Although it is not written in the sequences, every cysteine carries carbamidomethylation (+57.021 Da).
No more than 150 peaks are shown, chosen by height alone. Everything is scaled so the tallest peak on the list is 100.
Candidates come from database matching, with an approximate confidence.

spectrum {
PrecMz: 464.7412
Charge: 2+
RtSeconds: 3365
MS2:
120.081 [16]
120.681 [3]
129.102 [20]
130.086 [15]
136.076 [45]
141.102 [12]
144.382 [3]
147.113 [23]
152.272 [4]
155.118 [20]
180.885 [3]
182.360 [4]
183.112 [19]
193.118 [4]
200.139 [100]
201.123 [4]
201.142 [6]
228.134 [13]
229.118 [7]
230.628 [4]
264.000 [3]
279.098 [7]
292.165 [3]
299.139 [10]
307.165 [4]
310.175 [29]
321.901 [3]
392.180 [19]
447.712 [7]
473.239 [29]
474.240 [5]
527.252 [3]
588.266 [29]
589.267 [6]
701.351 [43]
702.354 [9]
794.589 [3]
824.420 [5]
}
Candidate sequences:
1) NIIDYYK 0.99
Chemical formula: C44H65N9O13
Calculated mass: 927.4702 Da
Precursor error: -2.5 ppm
Intensity explained: 76%
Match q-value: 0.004
Assigned peaks: 147.113 = y1; 310.175 = y2; 473.239 = y3; 588.266 = y4; 701.351 = y5; 228.134 = b2; 129.102 = y1-H2O; 130.086 = y1-NH3; 292.165 = y2-H2O; 200.139 = a2; 201.123 = int ID-CO; 229.118 = int ID; 279.098 = int DY; 392.180 = int IDY; 136.076 = Y immonium; 201.142 = a2 isotope; 474.240 = y3 isotope; 589.267 = y4 isotope; 702.354 = y5 isotope

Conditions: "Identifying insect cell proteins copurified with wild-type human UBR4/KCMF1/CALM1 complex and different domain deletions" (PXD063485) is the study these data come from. The sample originates from Trichoplusia ni. Experimental condition: strain: High Five cells; material: purified recombinant human UBR4/KCMF1/CALM1 complex with copurified insect proteins; extract: HisTrap affinity and size-exclusion purification. enzyme=trypsin. Tandem mass spectra were obtained on Orbitrap Exploris 480 by means of HCD fragmentation.